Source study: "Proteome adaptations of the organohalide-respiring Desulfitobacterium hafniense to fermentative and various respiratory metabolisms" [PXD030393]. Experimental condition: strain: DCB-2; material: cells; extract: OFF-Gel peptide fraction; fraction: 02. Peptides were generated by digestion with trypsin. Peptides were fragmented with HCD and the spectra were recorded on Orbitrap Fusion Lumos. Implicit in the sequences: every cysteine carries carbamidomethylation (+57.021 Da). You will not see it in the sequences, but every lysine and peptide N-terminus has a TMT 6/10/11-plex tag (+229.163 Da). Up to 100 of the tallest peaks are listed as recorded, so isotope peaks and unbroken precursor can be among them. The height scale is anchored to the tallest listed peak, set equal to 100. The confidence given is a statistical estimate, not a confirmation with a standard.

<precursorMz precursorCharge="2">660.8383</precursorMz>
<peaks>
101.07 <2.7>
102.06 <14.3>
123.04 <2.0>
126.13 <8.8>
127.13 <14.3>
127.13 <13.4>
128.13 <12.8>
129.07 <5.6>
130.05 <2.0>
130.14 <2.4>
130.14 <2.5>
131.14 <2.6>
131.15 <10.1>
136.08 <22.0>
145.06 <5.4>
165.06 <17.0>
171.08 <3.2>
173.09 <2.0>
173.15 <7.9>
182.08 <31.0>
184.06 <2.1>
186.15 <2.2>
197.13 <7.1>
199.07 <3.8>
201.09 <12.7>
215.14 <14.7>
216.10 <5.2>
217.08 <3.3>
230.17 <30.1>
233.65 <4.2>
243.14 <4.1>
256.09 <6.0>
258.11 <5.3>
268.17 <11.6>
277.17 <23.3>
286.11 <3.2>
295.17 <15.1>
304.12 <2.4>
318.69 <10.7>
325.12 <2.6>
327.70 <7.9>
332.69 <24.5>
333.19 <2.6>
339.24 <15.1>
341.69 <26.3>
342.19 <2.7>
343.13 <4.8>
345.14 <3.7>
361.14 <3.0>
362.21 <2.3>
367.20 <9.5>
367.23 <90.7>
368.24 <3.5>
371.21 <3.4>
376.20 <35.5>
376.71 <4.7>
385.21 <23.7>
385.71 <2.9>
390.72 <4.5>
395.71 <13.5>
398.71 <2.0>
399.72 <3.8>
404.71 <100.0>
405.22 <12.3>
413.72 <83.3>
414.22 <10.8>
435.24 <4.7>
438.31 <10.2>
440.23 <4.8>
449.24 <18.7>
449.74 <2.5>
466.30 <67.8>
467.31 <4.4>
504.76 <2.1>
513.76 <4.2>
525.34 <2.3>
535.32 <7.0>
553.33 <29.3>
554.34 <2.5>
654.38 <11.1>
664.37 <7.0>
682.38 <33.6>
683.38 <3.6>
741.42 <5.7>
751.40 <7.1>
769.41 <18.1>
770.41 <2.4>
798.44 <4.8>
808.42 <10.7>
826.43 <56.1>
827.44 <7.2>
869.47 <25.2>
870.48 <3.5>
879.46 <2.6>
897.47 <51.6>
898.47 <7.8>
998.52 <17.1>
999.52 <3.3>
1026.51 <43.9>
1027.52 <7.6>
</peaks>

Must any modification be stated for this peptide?
No modification to report.

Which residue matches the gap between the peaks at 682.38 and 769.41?
Between the peaks lies a gap of 87.03, matching serine (S), for which the residue mass is 87.03.

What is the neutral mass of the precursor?
Applying (m/z − 1.00728) × 2 yields 1319.662 Da.

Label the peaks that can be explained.
182.08: y1 +Y
295.17: y2 +L
367.23: b1 +H
466.30: b2 +V
553.33: b3 +S
682.38: b4 +E
769.41: b5 +S
385.21: b5^2
826.43: b6 +G
413.72: b6^2
897.47: b7 +A
449.24: b7^2
1026.51: b8 +E
513.76: b8^2
535.32: b3-H2O
664.37: b4-H2O
751.40: b5-H2O
376.20: b5-H2O^2
808.42: b6-H2O
404.71: b6-H2O^2
879.46: b7-H2O
440.23: b7-H2O^2
504.76: b8-H2O^2
339.24: a1
438.31: a2
525.34: a3
654.38: a4
741.42: a5
798.44: a6
869.47: a7
998.52: a8
101.07: GA-CO internal
129.07: GA internal
145.06: SG internal
173.09: AE-CO internal
199.07: SE-H2O internal
201.09: AE internal
215.14: EL-CO internal
216.10: SGA internal
217.08: SE internal
243.14: EL internal
258.11: GAE internal
286.11: SES-H2O internal
304.12: SES internal
345.14: ESGA internal
361.14: SESG internal
102.06: imm. E
136.08: imm. Y
230.17: cleaved tag
126.13: tag reporter
127.13: tag reporter
127.13: tag reporter
128.13: tag reporter
130.14: tag reporter
130.14: tag reporter
131.14: tag reporter
131.15: tag reporter
368.24: b1+i
376.71: b5-H2O^2+i
385.71: b5^2+i
405.22: b6-H2O^2+i
414.22: b6^2+i
449.74: b7^2+i
467.31: b2+i
554.34: b3+i
683.38: b4+i
770.41: b5+i
827.44: b6+i
870.48: a7+i
898.47: b7+i
999.52: a8+i
1027.52: b8+i

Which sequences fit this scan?
HVSESGAELY
Conf.: 0.99

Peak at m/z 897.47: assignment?
Peak m/z 897.47 -> b7: the first 7 residues (HVSESGA), charge 1+.

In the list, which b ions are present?
b1, b2, b3, b4, b5, b6, b7 and b8.